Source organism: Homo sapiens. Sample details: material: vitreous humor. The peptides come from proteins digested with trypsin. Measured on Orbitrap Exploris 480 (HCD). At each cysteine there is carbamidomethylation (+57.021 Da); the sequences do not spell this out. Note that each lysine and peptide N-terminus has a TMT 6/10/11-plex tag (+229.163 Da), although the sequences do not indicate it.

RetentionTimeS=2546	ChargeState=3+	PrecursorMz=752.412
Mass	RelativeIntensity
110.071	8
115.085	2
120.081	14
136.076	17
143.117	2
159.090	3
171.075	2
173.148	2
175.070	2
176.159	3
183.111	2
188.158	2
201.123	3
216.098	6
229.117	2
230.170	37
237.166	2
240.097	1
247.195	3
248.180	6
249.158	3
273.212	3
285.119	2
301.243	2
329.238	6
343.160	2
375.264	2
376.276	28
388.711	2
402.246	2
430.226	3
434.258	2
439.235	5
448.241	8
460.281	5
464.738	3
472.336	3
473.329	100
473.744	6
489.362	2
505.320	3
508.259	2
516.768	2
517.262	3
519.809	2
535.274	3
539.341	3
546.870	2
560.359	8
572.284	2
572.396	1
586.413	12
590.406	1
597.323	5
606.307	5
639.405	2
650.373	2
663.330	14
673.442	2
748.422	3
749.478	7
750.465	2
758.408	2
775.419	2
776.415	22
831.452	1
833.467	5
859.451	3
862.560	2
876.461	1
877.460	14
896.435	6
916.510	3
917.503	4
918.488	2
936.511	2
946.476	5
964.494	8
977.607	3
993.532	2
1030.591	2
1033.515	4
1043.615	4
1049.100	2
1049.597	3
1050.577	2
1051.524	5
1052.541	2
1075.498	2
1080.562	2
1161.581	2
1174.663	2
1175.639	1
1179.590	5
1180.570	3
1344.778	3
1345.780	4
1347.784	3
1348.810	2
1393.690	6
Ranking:
* W[Dioxidation]SAGLTSSQVDLYIPK (good)
Mods: dioxidation on W1
Elemental formula: C97[13C]8H165N21[15N]2O31
Cleavages seen: 14 of 15
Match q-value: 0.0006
Protein match: Corticosteroid-binding globulin (SERPINA6, P08185)
Neutral mass: 2254.214 Da
What each peak is:
136.076	immonium Y
159.090	immonium W
175.070	int(SS)
201.123	int(DL-CO)
216.098	int(SQ)
229.117	int(DL)
230.170	whole tag
237.166	y2(2+)
343.160	int(QVD)
376.276	y1
448.241	b1
473.329	y2
517.262	b2-H2O
535.274	b2
586.413	y3
606.307	b3
663.330	b4
748.422	a5
749.478	y4
758.408	b5-H2O
776.415	b5
859.451	b6-H2O
862.560	y5
877.460	b6
946.476	b7-H2O
964.494	b7
1033.515	b8-H2O
1051.524	b8
1161.581	b9-H2O
1179.590	b9
1393.690	b11